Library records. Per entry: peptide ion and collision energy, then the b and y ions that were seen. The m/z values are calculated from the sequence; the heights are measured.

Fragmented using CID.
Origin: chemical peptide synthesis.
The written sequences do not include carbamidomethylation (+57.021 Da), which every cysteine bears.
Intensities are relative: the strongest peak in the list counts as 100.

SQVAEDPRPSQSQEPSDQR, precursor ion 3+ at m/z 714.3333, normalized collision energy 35
216.098 <6> <b2>
253.122 <1> <y4++>
301.648 <1> <y5++>
303.178 <3> <y2>
315.166 <7> <b3>
366.170 <1> <y6++>
386.203 <3> <b4>
430.199 <1> <y7++>
442.217 <1> <b8++>
473.715 <1> <y8++>
490.743 <1> <b9++>
505.237 <1> <y4>
515.246 <4> <b5>
534.259 <1> <b10++>
581.260 <1> <y10++>
598.289 <1> <b11++>
602.289 <6> <y5>
630.273 <19> <b6>
641.805 <1> <b12++>
705.834 <6> <b13++>
707.837 <1> <y12++>
727.326 <1> <b7>
731.332 <2> <y6>
756.363 <100> <y13++>
770.355 <7> <b14++>
813.877 <12> <y14++>
818.882 <1> <b15++>
859.390 <1> <y7>
862.398 <1> <b16++>
878.398 <20> <y15++>
883.427 <2> <b8>
913.917 <61> <y16++>
919.911 <5> <b17++>
946.422 <1> <y8>
963.451 <69> <y17++>
980.480 <1> <b9>
983.940 <1> <b18++>
1027.480 <1> <y18++>
1067.512 <1> <b10>
1074.481 <1> <y9>
1161.513 <1> <y10>
1195.570 <1> <b11>
1258.566 <1> <y11>
1282.602 <1> <b12>
1410.661 <1> <b13>
1539.703 <1> <b14>

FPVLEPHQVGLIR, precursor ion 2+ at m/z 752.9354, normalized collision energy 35
245.128 <3> <b2>
288.203 <1> <y2>
343.221 <1> <y6++>
344.197 <5> <b3>
401.287 <1> <y3>
411.751 <3> <y7++>
457.281 <7> <b4>
458.309 <8> <y4>
460.277 <11> <y8++>
524.799 <1> <y9++>
552.795 <1> <b10++>
557.377 <6> <y5>
581.341 <7> <y10++>
586.324 <23> <b5>
609.338 <1> <b11++>
630.875 <8> <y11++>
679.401 <18> <y12++>
683.376 <2> <b6>
685.436 <4> <y6>
820.435 <3> <b7>
822.494 <4> <y7>
919.547 <100> <y8>
948.494 <3> <b8>
1047.562 <7> <b9>
1048.590 <28> <y9>
1104.584 <1> <b10>
1161.674 <15> <y10>
1217.668 <2> <b11>
1260.742 <7> <y11>
1330.752 <3> <b12>
1357.795 <1> <y12>

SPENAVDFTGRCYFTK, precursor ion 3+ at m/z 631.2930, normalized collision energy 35
185.092 <3> <b2>
198.118 <1> <y3++>
248.160 <1> <y2>
314.135 <5> <b3>
395.229 <2> <y3>
428.178 <4> <b4>
437.716 <1> <y6++>
466.226 <4> <y7++>
499.215 <7> <b5>
516.750 <6> <y8++>
558.292 <3> <y4>
587.778 <8> <b11++>
590.284 <53> <y9++>
598.283 <9> <b6>
647.798 <41> <y10++>
667.793 <3> <b12++>
697.332 <63> <y11++>
713.310 <8> <b7>
718.323 <2> <y5>
732.851 <44> <y12++>
749.325 <3> <b13++>
789.872 <100> <y13++>
822.859 <2> <b14++>
854.393 <89> <y14++>
860.378 <7> <b8>
873.383 <4> <b15++>
874.424 <1> <y6>
902.920 <5> <y15++>
931.445 <1> <y7>
961.426 <1> <b9>
1018.448 <1> <b10>
1032.493 <1> <y8>
1174.549 <1> <b11>
1179.562 <1> <y9>
1294.589 <1> <y10>
1497.643 <1> <b13>

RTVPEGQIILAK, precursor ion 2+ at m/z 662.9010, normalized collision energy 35
218.150 <16> <y2>
258.156 <2> <b2>
320.674 <2> <b6++>
331.234 <30> <y3>
343.234 <1> <y6++>
357.224 <17> <b3>
371.745 <1> <y7++>
384.704 <7> <b7++>
436.266 <1> <y8++>
441.246 <44> <b8++>
444.318 <18> <y4>
454.277 <7> <b4>
484.792 <2> <y9++>
497.788 <38> <b9++>
534.327 <1> <y10++>
557.402 <6> <y5>
583.320 <24> <b5>
589.848 <8> <b11++>
640.341 <10> <b6>
685.461 <1> <y6>
742.482 <15> <y7>
768.400 <57> <b7>
871.525 <1> <y8>
881.484 <88> <b8>
968.578 <19> <y9>
994.568 <100> <b9>
1067.646 <3> <y10>
1107.652 <76> <b10>
1168.694 <7> <y11>
1178.689 <59> <b11>

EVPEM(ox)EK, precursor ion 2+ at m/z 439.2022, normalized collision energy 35
147.113 <1> <y1>
229.118 <7> <b2>
276.155 <1> <y2>
325.147 <100> <y5++>
326.171 <2> <b3>
423.191 <3> <y3>
455.214 <1> <b4>
552.233 <1> <y4>
602.249 <1> <b5>
649.286 <25> <y5>
731.292 <1> <b6>
748.355 <1> <y6>

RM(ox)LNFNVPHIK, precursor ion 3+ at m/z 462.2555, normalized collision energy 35
147.113 <3> <y1>
199.132 <1> <y3++>
209.118 <1> <b3++>
247.658 <9> <y4++>
260.197 <5> <y2>
266.139 <3> <b4++>
297.192 <2> <y5++>
304.144 <3> <b2>
339.673 <11> <b5++>
354.214 <4> <y6++>
396.695 <28> <b6++>
417.228 <5> <b3>
427.748 <10> <y7++>
446.229 <40> <b7++>
484.769 <1> <y8++>
494.309 <100> <y4>
531.271 <27> <b4>
563.285 <14> <b9++>
593.377 <17> <y5>
614.829 <1> <y10++>
619.827 <24> <b10++>
678.339 <10> <b5>
707.420 <15> <y6>
792.382 <24> <b6>
854.488 <2> <y7>
891.451 <4> <b7>
1125.562 <1> <b9>

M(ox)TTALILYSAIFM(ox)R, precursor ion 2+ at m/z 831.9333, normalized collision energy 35
249.090 <2> <b2>
322.154 <4> <y2>
350.138 <2> <b3>
421.175 <5> <b4>
452.223 <6> <y7++>
469.223 <67> <y3>
508.765 <1> <y8++>
534.259 <13> <b5>
565.307 <4> <y9++>
582.307 <69> <y4>
621.849 <3> <y10++>
647.343 <36> <b6>
653.344 <58> <y5>
657.368 <4> <y11++>
740.376 <92> <y6>
758.416 <13> <y13++>
760.427 <42> <b7>
903.439 <100> <y7>
923.491 <41> <b8>
1010.523 <26> <b9>
1016.523 <100> <y8>
1081.560 <29> <b10>
1129.607 <54> <y9>
1194.644 <59> <b11>
1242.692 <18> <y10>
1313.729 <10> <y11>
1341.712 <7> <b12>
1414.776 <3> <y12>
1488.748 <15> <b13>

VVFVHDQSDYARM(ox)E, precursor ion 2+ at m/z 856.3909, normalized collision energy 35
295.096 <2> <y2>
346.213 <29> <b3>
413.216 <1> <b7++>
444.182 <1> <y7++>
445.281 <10> <b4>
451.197 <13> <y3>
508.211 <1> <y8++>
514.246 <1> <b9++>
522.234 <14> <y4>
582.340 <29> <b5>
595.777 <1> <b10++>
631.296 <1> <b11++>
634.254 <92> <y10++>
683.788 <53> <y11++>
685.297 <80> <y5>
697.367 <42> <b6>
709.347 <44> <b12++>
757.322 <89> <y12++>
782.864 <32> <b13++>
800.324 <18> <y6>
806.857 <17> <y13++>
825.425 <54> <b7>
887.356 <33> <y7>
912.457 <10> <b8>
1015.415 <53> <y8>
1027.484 <73> <b9>
1130.442 <100> <y9>
1190.548 <17> <b10>
1261.585 <17> <b11>
1267.501 <96> <y10>
1366.569 <14> <y11>
1417.686 <5> <b12>
1513.638 <8> <y12>
1612.706 <1> <y13>

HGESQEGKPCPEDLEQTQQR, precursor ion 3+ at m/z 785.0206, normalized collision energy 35
270.114 <1> <b5++>
303.178 <4> <y2>
324.130 <7> <b3>
363.146 <2> <b7++>
395.196 <2> <y6++>
411.162 <8> <b4>
427.194 <2> <b8++>
431.236 <11> <y3>
475.720 <5> <b9++>
509.252 <4> <y8++>
532.284 <24> <y4>
539.221 <19> <b5>
555.735 <27> <b10++>
604.262 <3> <b11++>
622.299 <31> <y10++>
660.342 <47> <y5>
668.263 <48> <b6>
668.783 <48> <b12++>
702.315 <57> <y11++>
725.285 <22> <b7>
726.296 <81> <b13++>
750.841 <100> <y12++>
789.385 <7> <y6>
814.888 <14> <y13++>
843.399 <34> <y14++>
847.360 <22> <b15++>
853.380 <77> <b8>
902.469 <76> <y7>
907.921 <16> <y15++>
911.389 <12> <b16++>
950.433 <4> <b9>
961.913 <4> <b17++>
971.950 <4> <y16++>
1017.496 <38> <y8>
1025.942 <6> <b18++>
1079.987 <68> <y18++>
1110.463 <16> <b10>
1146.539 <6> <y9>
1207.516 <1> <b11>
1243.591 <87> <y10>
1336.559 <1> <b12>
1403.622 <6> <y11>
1451.586 <1> <b13>
1500.675 <33> <y12>
1564.670 <1> <b14>
1628.770 <1> <y13>
1685.791 <1> <y14>

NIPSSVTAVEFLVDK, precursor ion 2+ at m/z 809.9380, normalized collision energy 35
228.134 <1> <b2>
262.140 <1> <y2>
325.187 <1> <b3>
361.208 <1> <y3>
412.219 <1> <b4>
425.239 <1> <y7++>
474.292 <1> <y4>
499.251 <1> <b5>
598.320 <2> <b6>
604.332 <1> <y11++>
621.361 <1> <y5>
696.374 <100> <y13++>
699.367 <1> <b7>
750.403 <2> <y6>
752.917 <1> <y14++>
770.404 <1> <b8>
849.472 <2> <y7>
869.473 <1> <b9>
920.509 <2> <y8>
998.515 <1> <b10>
1021.556 <5> <y9>
1120.625 <1> <y10>
1145.584 <1> <b11>
1207.657 <1> <y11>
1258.668 <1> <b12>
1294.689 <1> <y12>
1357.736 <1> <b13>
1391.742 <20> <y13>
1472.763 <1> <b14>

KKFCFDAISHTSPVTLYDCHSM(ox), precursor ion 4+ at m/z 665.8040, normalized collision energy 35
188.770 <1> <b4+++>
202.636 <1> <b3++>
253.085 <4> <y2>
257.197 <1> <b2>
275.591 <1> <y4++>
276.135 <1> <b6+++>
299.814 <1> <b7+++>
333.105 <1> <y5++>
337.509 <1> <b8+++>
356.186 <1> <b5++>
390.144 <8> <y3>
404.266 <5> <b3>
412.206 <1> <b10+++>
413.699 <1> <b6++>
414.636 <19> <y6++>
445.889 <1> <b11+++>
449.218 <1> <b7++>
471.178 <17> <y7++>
474.899 <2> <b12+++>
505.760 <3> <b8++>
507.250 <7> <b13+++>
521.702 <14> <y8++>
521.890 <14> <y13+++>
540.273 <8> <b14+++>
549.276 <2> <b9++>
550.175 <24> <y4>
550.901 <10> <y14+++>
564.296 <4> <b4>
571.236 <1> <y9++>
573.956 <36> <b15+++>
611.650 <10> <b16+++>
612.275 <15> <y16+++>
619.763 <4> <y10++>
665.202 <1> <y5>
666.005 <1> <b17+++>
668.329 <1> <b11++>
699.640 <1> <y18+++>
704.347 <21> <b18+++>
711.845 <10> <b12++>
713.802 <1> <y12++>
757.691 <5> <b19+++>
760.372 <3> <b13++>
782.332 <2> <y13++>
802.006 <1> <y20+++>
803.377 <8> <b20+++>
809.906 <50> <b14++>
828.265 <75> <y6>
832.388 <8> <b21+++>
844.705 <15> <y21+++>
860.430 <66> <b15++>
882.390 <4> <y15++>
897.429 <1> <b7>
916.972 <100> <b16++>
917.909 <36> <y16++>
941.349 <10> <y7>
975.422 <3> <y17++>
998.503 <3> <b17++>
1010.513 <1> <b8>
1042.397 <5> <y8>
1097.545 <1> <b9>
1141.465 <1> <y9>
1202.506 <2> <y20++>
1204.562 <1> <b20++>
1234.604 <1> <b10>
1238.518 <1> <y10>

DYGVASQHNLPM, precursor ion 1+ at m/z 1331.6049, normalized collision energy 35
435.187 <1> <b4>
474.238 <1> <y4>
506.225 <1> <b5>
593.257 <1> <b6>
611.297 <4> <y5>
721.315 <2> <b7>
739.356 <1> <y6>
826.388 <2> <y7>
858.374 <12> <b8>
897.425 <3> <y8>
972.417 <35> <b9>
996.493 <1> <y9>
1053.515 <5> <y10>
1085.501 <100> <b10>
1182.554 <4> <b11>
1216.578 <14> <y11>

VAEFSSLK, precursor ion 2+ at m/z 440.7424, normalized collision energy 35
147.113 <1> <y1>
171.113 <27> <b2>
260.197 <1> <y2>
291.168 <1> <y5++>
300.155 <7> <b3>
347.229 <3> <y3>
355.690 <2> <y6++>
391.208 <1> <y7++>
434.261 <6> <y4>
447.224 <1> <b4>
534.256 <1> <b5>
581.329 <24> <y5>
621.288 <1> <b6>
710.372 <100> <y6>
734.372 <1> <b7>
781.409 <22> <y7>